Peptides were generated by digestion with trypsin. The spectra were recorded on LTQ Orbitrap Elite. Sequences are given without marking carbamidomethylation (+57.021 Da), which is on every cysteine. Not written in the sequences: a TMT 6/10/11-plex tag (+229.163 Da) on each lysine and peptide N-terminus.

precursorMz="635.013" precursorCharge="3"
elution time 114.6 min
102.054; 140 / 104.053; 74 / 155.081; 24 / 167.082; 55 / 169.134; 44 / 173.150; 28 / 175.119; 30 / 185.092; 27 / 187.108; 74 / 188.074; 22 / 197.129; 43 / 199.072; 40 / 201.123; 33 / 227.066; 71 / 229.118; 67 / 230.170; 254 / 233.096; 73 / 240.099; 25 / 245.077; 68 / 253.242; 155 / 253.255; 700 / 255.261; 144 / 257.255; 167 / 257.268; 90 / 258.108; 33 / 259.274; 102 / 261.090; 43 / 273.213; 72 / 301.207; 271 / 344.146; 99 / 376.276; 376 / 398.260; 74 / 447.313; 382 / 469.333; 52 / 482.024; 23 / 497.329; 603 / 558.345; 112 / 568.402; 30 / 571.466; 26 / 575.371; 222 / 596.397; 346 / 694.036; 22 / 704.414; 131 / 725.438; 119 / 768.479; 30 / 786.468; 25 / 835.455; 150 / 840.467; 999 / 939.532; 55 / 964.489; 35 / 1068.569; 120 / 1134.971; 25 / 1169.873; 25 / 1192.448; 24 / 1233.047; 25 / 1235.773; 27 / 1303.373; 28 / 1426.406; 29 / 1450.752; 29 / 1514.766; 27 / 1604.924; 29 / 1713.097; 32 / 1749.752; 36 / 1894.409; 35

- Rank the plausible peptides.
    APVVEDVEMEQAK [99%]

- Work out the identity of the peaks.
  y(1) 376.28
y(2) 447.31
y(3) 575.37
y(4) 704.41
y(5) 835.46
y(6) 964.49
b(1) 301.21
b(2) 398.26
b(3) 497.33
b(4) 596.40
b(5) 725.44
b(6) 840.47
b(7) 939.53
b(8) 1068.57
y(3)-NH3 558.35
a(1) 273.21
a(3) 469.33
a(4) 568.40
int PV-CO 169.13
int PV 197.13
int VE-CO 201.12
int ED-H2O 227.07
int VE 229.12
int EM-CO 233.10
int EQ-H2O 240.10
int ED 245.08
int EQ 258.11
int EM 261.09
int VED 344.15
immonium E 102.05
immonium M 104.05
tag ion 230.17

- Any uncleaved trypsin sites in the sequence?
  There are none.